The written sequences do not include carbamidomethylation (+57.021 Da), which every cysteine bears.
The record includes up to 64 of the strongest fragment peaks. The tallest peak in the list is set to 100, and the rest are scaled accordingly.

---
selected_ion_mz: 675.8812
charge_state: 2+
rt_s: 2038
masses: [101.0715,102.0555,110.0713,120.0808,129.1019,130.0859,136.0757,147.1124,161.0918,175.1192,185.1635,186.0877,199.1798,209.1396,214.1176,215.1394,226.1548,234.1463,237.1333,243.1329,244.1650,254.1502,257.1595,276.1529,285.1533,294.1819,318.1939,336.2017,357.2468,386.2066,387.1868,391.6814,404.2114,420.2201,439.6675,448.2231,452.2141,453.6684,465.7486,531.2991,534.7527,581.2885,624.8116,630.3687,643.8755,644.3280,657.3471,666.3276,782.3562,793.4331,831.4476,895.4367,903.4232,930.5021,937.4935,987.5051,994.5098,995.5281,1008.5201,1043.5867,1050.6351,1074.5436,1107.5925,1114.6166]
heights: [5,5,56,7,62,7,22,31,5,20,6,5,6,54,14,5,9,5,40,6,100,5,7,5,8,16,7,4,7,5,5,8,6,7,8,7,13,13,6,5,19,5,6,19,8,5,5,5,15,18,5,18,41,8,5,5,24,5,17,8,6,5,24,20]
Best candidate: HVVQNGM[Oxidation]IVIPK
Match probability: 99%
Modified residues: oxidation on M7
Molecular formula: C60H103N17O16S
Calculated monoisotopic mass: 1349.7489 Da
Organism: Nasonia vitripennis
Neutral mass: 1349.748 Da
Order taken from the database: H1-V2, Q4-M7
Fragment assignments:
101.0715 Imm-Q
110.0713 Imm-H
129.1019 y1-18
130.0859 y1-17
147.1124 y1
209.1396 a2
226.1548 y2-18
237.1333 b2
244.1650 y2
318.1939 b3-18
336.2017 b3
357.2468 y3
391.6814 b7^2
448.2231 b8^2
643.8755 p-64^2
782.3562 b7
831.4476 b8-64
895.4367 b8
994.5098 b9
1043.5867 b10-64
1107.5925 b10
1114.6166 y10

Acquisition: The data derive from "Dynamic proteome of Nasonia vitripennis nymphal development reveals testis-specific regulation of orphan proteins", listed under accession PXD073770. The sample analysed here came from Nasonia vitripennis. Protein cleavage by trypsin. The instrument in this experiment was Q Exactive HF.